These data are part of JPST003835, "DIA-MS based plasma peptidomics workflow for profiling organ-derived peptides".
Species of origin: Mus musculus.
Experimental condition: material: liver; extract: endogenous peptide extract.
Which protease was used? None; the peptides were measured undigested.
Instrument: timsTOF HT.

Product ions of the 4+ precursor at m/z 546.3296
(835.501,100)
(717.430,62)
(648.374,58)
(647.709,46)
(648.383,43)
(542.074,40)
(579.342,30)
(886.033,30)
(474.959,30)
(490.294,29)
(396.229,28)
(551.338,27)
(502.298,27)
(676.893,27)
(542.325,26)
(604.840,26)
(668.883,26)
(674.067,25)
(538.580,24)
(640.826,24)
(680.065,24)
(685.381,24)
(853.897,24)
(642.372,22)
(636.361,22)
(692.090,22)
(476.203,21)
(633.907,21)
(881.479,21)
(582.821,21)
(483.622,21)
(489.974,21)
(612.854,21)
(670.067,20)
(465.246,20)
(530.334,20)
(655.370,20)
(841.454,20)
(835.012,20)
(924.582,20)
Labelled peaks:
502.298: y5+
717.430: y7+ +SK
835.012: y15++
647.709: y18+++ +GNT
841.454: b8+
612.854: b11++ +RIN
676.893: b12++ +K
396.229: b4-NH3+
542.074: p-NH3++++
542.325: p-NH3++++ isotope
Interpretation: KIGNTPMVRINKISKNAGLK (highly likely)
Elemental formula: C95H172N30O26S
Calculated monoisotopic mass: 2181.2780 Da
Intensity explained: 27%
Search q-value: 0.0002
Measured neutral mass: 2181.289 Da